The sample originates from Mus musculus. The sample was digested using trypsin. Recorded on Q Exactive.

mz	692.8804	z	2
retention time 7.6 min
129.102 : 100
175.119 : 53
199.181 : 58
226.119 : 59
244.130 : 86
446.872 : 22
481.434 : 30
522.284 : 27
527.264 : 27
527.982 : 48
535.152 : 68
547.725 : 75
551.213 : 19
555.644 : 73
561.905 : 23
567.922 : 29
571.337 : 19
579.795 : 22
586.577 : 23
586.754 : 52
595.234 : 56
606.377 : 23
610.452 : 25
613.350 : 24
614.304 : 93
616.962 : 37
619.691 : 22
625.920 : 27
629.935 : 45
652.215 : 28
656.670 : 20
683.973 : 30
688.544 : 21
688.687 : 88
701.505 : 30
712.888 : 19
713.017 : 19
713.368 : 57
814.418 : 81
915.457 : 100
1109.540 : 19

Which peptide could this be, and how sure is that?
LLDKTTVSHNTR
Estimated confidence: 99%
Other contenders: -

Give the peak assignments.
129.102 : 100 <n/a>
175.119 : 53 <y1>
199.181 : 58 <a2>
226.119 : 59 <n/a>
244.130 : 86 <n/a>
446.872 : 22 <n/a>
481.434 : 30 <n/a>
522.284 : 27 <y9^2>
527.264 : 27 <y4>
527.982 : 48 <n/a>
535.152 : 68 <n/a>
547.725 : 75 <n/a>
551.213 : 19 <n/a>
555.644 : 73 <n/a>
561.905 : 23 <n/a>
567.922 : 29 <n/a>
571.337 : 19 <b5>
579.795 : 22 <y10^2>
586.577 : 23 <n/a>
586.754 : 52 <n/a>
595.234 : 56 <n/a>
606.377 : 23 <n/a>
610.452 : 25 <n/a>
613.350 : 24 <n/a>
614.304 : 93 <y5>
616.962 : 37 <n/a>
619.691 : 22 <n/a>
625.920 : 27 <n/a>
629.935 : 45 <n/a>
652.215 : 28 <n/a>
656.670 : 20 <n/a>
683.973 : 30 <n/a>
688.544 : 21 <n/a>
688.687 : 88 <n/a>
701.505 : 30 <n/a>
712.888 : 19 <n/a>
713.017 : 19 <n/a>
713.368 : 57 <y6>
814.418 : 81 <y7>
915.457 : 100 <y8>
1109.540 : 19 <n/a>

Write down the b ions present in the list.
b5.

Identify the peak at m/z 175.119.
The peak at m/z 175.119 is assigned to y1, which represents the last residue (R), charge 1+.

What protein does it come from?
NADH-cytochrome b5 reductase 1 (Cyb5r1, Q9DB73), residues 51 to 62.

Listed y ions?
y1, y4, y5, y6, y7, y8, y9 and y10.